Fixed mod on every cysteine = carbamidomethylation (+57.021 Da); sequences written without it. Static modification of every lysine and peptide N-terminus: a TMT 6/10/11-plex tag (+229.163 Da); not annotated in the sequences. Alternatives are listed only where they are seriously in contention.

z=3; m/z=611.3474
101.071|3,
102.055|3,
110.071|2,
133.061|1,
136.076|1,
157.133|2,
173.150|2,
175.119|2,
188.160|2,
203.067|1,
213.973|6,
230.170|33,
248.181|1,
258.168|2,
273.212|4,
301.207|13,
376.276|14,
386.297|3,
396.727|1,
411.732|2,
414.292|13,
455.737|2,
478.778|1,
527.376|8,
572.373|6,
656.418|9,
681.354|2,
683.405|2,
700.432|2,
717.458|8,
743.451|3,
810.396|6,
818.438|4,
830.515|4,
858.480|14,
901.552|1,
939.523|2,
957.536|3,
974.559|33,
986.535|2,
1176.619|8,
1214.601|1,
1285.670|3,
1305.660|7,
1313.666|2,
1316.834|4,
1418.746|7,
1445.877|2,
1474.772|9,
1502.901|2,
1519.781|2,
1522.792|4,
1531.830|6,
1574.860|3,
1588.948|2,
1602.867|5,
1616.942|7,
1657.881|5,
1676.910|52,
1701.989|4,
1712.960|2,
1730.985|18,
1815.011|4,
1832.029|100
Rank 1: AIIESDQEQGRK - almost certain
PTMs: only the fixed ones
Calculated monoisotopic mass: 1831.0205 Da
Error: -0.1 ppm
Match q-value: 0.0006
Protein match: Secernin-1 (SCRN1, Q12765)
Measured neutral mass: 1831.020 Da
Stretches of unproven order: Q9-R11
Marked peaks: y1 = 376.28 | y4 = 717.46 | y6 = 974.56 | y8 = 1176.62 | y9 = 1305.66 | y10 = 1418.75 | y11 = 1531.83 | b1 = 301.21 | b2 = 414.29 | b3 = 527.38 | b4 = 656.42 | b5 = 743.45 | b6 = 858.48 | b7 = 986.54 | y3-NH3 = 572.37 | y4-NH3 = 700.43 | y6-NH3 = 957.54 | y6-H2O++ = 478.78 | a1 = 273.21 | a2 = 386.30 | p = 1832.03 | Q immonium = 101.07 | E immonium = 102.06 | whole tag = 230.17

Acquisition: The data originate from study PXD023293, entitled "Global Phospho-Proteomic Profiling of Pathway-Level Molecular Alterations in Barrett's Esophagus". Organism of origin: Homo sapiens. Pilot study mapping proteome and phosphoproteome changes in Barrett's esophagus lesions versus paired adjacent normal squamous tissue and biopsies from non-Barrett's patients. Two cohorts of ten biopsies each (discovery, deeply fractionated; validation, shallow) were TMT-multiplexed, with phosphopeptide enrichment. Enzymatic digestion was performed using trypsin. Data acquired on Q Exactive HF-X. Multiply charged fragments may be listed at their singly charged m/z, since the data were charge-deconvoluted.